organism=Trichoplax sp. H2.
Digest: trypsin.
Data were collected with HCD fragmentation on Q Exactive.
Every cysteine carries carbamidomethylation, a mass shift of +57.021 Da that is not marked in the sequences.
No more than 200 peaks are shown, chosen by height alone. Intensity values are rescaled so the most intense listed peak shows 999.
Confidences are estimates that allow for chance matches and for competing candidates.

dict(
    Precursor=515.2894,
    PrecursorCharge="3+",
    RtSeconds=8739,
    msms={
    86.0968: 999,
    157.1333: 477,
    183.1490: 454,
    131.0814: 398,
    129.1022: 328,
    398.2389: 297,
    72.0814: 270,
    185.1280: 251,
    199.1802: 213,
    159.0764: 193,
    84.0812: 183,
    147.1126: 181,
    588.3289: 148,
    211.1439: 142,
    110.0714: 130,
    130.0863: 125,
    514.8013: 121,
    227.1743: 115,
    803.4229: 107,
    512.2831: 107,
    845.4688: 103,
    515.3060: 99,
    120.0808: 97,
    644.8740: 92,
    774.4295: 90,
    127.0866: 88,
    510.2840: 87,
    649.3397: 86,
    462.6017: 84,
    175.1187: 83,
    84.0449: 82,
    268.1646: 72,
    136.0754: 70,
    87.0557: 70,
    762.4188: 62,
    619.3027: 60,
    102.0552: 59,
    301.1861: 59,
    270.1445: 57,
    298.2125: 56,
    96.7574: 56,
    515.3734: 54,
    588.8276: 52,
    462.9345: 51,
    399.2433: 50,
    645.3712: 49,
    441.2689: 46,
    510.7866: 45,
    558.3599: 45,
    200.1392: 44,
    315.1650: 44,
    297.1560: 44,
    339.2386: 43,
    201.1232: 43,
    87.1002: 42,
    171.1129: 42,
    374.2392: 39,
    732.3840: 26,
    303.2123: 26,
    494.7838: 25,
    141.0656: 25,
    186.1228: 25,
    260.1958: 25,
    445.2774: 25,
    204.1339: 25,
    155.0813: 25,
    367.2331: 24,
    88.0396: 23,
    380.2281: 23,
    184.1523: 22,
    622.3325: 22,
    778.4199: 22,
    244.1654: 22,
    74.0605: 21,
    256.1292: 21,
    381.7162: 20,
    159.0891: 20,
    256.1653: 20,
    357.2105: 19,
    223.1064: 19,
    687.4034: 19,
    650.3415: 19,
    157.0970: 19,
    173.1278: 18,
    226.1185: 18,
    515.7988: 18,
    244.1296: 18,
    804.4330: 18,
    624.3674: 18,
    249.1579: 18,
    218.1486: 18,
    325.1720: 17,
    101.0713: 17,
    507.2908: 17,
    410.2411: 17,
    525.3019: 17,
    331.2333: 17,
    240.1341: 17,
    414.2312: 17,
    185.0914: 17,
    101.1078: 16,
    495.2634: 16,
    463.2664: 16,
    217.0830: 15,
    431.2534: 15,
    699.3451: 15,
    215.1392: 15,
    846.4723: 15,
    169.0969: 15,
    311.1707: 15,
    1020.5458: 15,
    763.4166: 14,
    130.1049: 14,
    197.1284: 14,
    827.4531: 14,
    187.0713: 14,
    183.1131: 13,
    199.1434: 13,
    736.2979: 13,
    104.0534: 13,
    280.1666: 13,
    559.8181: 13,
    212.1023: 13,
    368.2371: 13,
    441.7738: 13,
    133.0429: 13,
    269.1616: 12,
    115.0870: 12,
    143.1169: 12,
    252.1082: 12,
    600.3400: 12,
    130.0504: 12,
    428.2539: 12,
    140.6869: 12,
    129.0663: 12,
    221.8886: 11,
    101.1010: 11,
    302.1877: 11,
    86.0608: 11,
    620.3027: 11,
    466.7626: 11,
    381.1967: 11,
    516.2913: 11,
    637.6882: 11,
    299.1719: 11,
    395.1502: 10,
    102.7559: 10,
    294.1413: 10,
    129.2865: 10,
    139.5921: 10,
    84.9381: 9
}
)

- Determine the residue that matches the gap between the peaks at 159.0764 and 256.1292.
  Subtraction gives 97.0528, which matches the residue mass of proline (P) (97.0528).

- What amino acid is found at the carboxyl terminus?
  Lysine, i.e. K.

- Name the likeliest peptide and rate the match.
  SAPLGVSAVLHNPPGK
Confidence in the match: very strong

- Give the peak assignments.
  imm(L/I) 86.0968, PL-CO internal 183.1490, a2 131.0814, y1-H2O 129.1022, y4 398.2389, imm(V) 72.0814, b2 159.0764, imm(K-NH3) 84.0812, y1 147.1126, y12++ 588.3289, PL internal 211.1439, imm(H) 110.0714, y1-NH3 130.0863, y5 512.2831, y13++ 644.8740, PG-CO internal 127.0866, y10++ 510.2840, y6 649.3397, y14+++ 462.6017, PLG internal 268.1646, imm(N) 87.0557, y7 762.4188, y3 301.1861, y12++ M+1 588.8276, y14+++ M+1 462.9345, y4 M+1 399.2433, y13++ M+1 645.3712, y10++ M+1 510.7866, GVSA internal 315.1650, imm(L/I) M+1 87.1002, LG internal 171.1129, b2-H2O 141.0656, y2-H2O 186.1228, y2 204.1339, PG internal 155.0813, PLGV internal 367.2331, y4-H2O 380.2281, PL-CO internal M+1 184.1523, y1++ 74.0605, b3 256.1292, y7++ 381.7162, LGVS internal 357.2105, y6 M+1 650.3415, GV internal 157.0970, GVS-H2O internal 226.1185, GVS internal 244.1296, y6++ 325.1720, b6-H2O 507.2908, b6 525.3019, imm(K) 101.1078, y14+++ M+2 463.2664, y8++ 431.2534, AP internal 169.0969, y7 M+1 763.4166, y11++ 559.8181, NP internal 212.1023, PLGV internal M+1 368.2371, LG-CO internal 143.1169, HN internal 252.1082, y3 M+1 302.1877
Probably co-isolated: LLALGDSGVGK (2+, m/z 515.30): b2 227.1743, b3 298.2125, y7 619.3027, y8 732.3840, y9 803.4229